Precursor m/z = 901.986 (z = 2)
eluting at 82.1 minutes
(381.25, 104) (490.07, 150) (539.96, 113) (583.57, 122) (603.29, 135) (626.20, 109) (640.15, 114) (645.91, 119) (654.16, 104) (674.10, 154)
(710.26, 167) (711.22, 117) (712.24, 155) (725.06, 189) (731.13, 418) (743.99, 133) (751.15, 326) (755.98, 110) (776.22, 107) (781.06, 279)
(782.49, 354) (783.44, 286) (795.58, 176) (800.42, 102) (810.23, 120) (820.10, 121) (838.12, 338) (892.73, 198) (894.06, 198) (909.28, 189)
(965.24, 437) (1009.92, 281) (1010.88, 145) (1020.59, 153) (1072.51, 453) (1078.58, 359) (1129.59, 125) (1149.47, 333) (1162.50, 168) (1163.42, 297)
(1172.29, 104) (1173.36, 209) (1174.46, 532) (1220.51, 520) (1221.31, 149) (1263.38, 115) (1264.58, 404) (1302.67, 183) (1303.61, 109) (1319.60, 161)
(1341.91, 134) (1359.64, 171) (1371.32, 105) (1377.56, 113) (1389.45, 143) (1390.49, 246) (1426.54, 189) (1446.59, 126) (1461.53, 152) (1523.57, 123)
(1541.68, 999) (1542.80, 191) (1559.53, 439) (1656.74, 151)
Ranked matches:
1) VGGAQAVAALAYGTESIPK | very strong, 99%
Mods: none; Formula: C80H131N21O26; Calculated mass: 1801.9574 Da; Cleavages seen: 13 of 18; Neutral mass: 1801.957 Da; Stretches of unproven order: V1-Q5, T14-E15
Fragment matches:
ion	m/z
b17-H2O	1541.68
y12	1220.51
b12	1072.51
b17	1559.53
y9	965.24
y7	731.13
y10	1078.58
b10	838.12
y11	1149.47
y14	1390.49
precursor-H2O++	892.73
y8	894.06
b17-H2O iso1	1542.80
b11	909.28
b9	725.06
b15	1359.64
y13	1319.60
y6	674.10
b18	1656.74
b16	1446.59
b10-H2O	820.10
a8	626.20
b8	654.16

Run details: Protease for the digest: trypsin. How were the spectra acquired? On Orbitrap Fusion Lumos, using CID. Fragment m/z values are accurate only to about 0.5.